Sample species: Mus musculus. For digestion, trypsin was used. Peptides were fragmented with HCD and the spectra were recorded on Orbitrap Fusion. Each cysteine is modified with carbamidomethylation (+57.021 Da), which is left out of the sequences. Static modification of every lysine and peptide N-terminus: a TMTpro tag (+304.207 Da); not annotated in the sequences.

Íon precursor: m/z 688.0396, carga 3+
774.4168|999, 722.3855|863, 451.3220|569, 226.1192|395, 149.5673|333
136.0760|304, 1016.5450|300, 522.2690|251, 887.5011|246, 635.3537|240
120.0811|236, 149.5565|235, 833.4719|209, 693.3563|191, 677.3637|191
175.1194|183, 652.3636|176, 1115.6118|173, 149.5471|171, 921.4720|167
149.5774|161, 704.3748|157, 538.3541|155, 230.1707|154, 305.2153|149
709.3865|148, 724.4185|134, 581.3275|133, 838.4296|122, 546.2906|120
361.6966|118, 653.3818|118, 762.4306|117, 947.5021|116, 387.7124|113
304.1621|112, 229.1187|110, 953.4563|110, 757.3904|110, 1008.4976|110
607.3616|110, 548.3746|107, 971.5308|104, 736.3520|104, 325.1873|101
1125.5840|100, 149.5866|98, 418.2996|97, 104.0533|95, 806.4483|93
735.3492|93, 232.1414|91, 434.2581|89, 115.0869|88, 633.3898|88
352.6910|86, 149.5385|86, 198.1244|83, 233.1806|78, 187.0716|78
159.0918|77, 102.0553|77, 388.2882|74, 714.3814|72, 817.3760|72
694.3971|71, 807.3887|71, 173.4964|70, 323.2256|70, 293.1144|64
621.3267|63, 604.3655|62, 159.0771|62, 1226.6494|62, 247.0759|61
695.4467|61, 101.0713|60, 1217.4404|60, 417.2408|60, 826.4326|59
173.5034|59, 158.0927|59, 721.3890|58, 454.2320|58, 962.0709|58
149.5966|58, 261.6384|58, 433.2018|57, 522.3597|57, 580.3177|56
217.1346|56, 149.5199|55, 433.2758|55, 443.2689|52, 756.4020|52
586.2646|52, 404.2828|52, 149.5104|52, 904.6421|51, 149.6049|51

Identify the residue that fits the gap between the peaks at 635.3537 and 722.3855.
The observed gap, 87.0318, agrees with the residue mass of serine (S), 87.0320.

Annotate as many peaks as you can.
{"101.0713": "imm. Q", "102.0553": "imm. E", "136.0760": "imm. Y", "158.0927": "y1-NH3", "175.1194": "y1", "304.1621": "y2", "305.2153": "whole tag", "325.1873": "internal-PQV", "387.7124": "y6++", "454.2320": "internal-PQVE", "522.2690": "b2", "607.3616": "a3", "635.3537": "b3", "677.3637": "y5", "704.3748": "b4-H2O", "714.3814": "y12++", "722.3855": "b4", "756.4020": "y6-H2O", "757.3904": "y6-NH3", "774.4168": "y6", "887.5011": "y7", "947.5021": "b6", "1016.5450": "y8", "1115.6118": "y9", "1226.6494": "y10-NH3"}

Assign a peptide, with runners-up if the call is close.
GCISPQVELPPYLER
Estimated confidence: high
Not ruled out: none

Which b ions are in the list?
b2, b3, b4 and b6.

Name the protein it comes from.
WD and tetratricopeptide repeats protein 1 (Wdtc1, Q80ZK9), residues 349 to 363.

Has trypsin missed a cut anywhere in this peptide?
No site was missed.

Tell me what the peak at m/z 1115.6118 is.
The ion y9 accounts for m/z 1115.6118: the last 9 residues (VELPPYLER), charge 1+.